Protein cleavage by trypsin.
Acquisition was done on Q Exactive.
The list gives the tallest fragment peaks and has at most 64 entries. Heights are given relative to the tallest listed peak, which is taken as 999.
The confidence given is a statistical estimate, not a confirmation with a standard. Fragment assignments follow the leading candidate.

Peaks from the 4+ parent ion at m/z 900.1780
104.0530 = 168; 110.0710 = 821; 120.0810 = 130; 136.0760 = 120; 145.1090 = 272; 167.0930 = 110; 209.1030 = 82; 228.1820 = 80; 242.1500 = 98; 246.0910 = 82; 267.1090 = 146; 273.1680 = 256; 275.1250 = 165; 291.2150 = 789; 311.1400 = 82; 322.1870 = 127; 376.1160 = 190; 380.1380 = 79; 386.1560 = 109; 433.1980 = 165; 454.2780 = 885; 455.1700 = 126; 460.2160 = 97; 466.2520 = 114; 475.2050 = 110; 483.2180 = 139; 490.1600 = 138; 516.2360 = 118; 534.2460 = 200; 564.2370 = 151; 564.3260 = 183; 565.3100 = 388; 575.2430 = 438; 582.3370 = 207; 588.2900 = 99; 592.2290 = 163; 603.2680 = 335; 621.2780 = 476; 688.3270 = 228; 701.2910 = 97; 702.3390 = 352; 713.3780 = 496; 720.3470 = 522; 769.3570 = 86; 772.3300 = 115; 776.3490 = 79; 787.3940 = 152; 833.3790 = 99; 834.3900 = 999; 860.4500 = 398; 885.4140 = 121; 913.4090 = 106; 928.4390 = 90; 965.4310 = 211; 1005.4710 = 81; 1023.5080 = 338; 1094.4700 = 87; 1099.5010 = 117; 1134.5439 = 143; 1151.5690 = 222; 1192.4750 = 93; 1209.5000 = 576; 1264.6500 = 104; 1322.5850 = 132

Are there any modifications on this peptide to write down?
Modified: yes (an iTRAQ 4-plex tag on the N-terminus, carbamidomethylation on C2 and an iTRAQ 4-plex tag on K27).

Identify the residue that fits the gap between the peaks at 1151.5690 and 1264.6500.
The spacing comes out at 113.0810. That corresponds to leucine or isoleucine (L/I), residue mass 113.0841.

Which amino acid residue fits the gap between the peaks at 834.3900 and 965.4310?
A residue mass of 131.0405, that of methionine (M), matches the observed gap of 131.0410.

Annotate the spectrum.
- imm(M), 104.0530
- imm(H), 110.0710
- imm(F), 120.0810
- imm(Y), 136.0760
- intact tag, 145.1090
- int AH, 209.1030
- int IQ, 242.1500
- int NM, 246.0910
- int HE, 267.1090
- b1, 273.1680
- int HH, 275.1250
- y1, 291.2150
- int YF, 311.1400
- int IAH, 322.1870
- int MED, 376.1160
- b2, 433.1980
- y2, 454.2780
- int HEMG, 455.1700
- int AHHE, 475.2050
- int NMED, 490.1600
- b3-H2O, 516.2360
- b3, 534.2460
- y3-H2O, 564.3260
- y3-NH3, 565.3100
- y3, 582.3370
- b4-H2O, 603.2680
- b4, 621.2780
- b5-H2O, 702.3390
- y4, 713.3780
- b5, 720.3470
- b6, 834.3900
- y5, 860.4500
- y13 2+, 928.4390
- b7, 965.4310
- y6, 1023.5080
- b8, 1094.4700
- y7-NH3, 1134.5439
- y7, 1151.5690
- b9-NH3, 1192.4750
- b9, 1209.5000
- y8, 1264.6500
- b10, 1322.5850

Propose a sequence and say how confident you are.
[iTRAQ4plex]-QC[Carbamidomethyl]TSVNMEDLVIAHHEMGHIQYFMQYK[iTRAQ4plex] (prob. 99%)